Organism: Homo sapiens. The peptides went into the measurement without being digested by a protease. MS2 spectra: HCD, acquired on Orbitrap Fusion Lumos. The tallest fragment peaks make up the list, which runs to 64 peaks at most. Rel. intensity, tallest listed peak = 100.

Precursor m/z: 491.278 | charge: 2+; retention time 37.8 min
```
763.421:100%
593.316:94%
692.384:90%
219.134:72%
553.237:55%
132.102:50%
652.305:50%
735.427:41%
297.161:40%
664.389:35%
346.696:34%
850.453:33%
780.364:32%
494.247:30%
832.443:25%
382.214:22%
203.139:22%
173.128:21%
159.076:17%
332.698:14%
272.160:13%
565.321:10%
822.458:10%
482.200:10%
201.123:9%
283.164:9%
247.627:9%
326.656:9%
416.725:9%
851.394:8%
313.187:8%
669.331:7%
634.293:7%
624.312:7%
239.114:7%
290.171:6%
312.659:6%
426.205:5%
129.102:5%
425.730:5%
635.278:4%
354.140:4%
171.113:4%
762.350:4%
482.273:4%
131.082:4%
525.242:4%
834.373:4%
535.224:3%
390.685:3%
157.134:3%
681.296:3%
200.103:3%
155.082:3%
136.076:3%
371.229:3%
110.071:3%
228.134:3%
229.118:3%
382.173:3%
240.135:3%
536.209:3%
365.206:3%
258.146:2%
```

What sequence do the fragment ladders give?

Precursor (2+) at m/z 491.278: neutral mass 980.541 Da.

y-ion series, C-terminus onward, starting at 19.018 (water plus a proton):
y1 132.102: +113.084 = L/I
y2 219.134: +87.032 = S
y3 290.171: +71.037 = A
Spacing between the final y ion and MH+: 691.38 = an unassigned stretch

With a proton (1.007) as the starting point, the b ladder from the N-terminus reads:
b ion 365.206: +364.199 = an unassigned stretch
b ion 494.247: +129.041 = E
b ion 593.316: +99.069 = V
b ion 692.384: +99.068 = V
b ion 763.421: +71.037 = A
b ion 850.453: +87.032 = S
(MH+ - H2O) less the final b ion: 113.09 = L/I

Reading, N- to C-terminus: [364.199 Da]EVVASL (unresolved stretches are given as masses). Leu and Ile weigh the same, so both are written L.

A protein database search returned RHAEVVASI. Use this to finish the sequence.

364.199 = RHA (calculated 364.197)
Whole peptide: calculated 980.540 Da, measured 980.541.

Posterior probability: 99%
Fragment ions: {"132.102": "y1", "219.134": "y2", "290.171": "y3", "365.206": "b3", "494.247": "b4", "247.627": "b4++", "593.316": "b5", "297.161": "b5++", "692.384": "b6", "346.696": "b6++", "763.421": "b7", "382.214": "b7++", "850.453": "b8", "425.730": "b8++", "201.123": "y2-H2O", "272.160": "y3-H2O", "371.229": "y4-H2O", "239.114": "b4-NH3++", "832.443": "b8-H2O", "416.725": "b8-H2O++", "565.321": "a5", "664.389": "a6", "735.427": "a7", "822.458": "a8", "482.273": "prec-H2O++", "131.082": "internal-AS-CO", "159.076": "internal-AS", "171.113": "internal-VA", "229.118": "internal-EV", "240.135": "internal-VAS-H2O", "258.146": "internal-VAS", "110.071": "imm(H)"}
Apparently also in the isolation window: THDQAVQAL [z=2] - y2 203.139, b3 354.140, b4 482.200, b5 553.237, b6 652.305, b7 780.364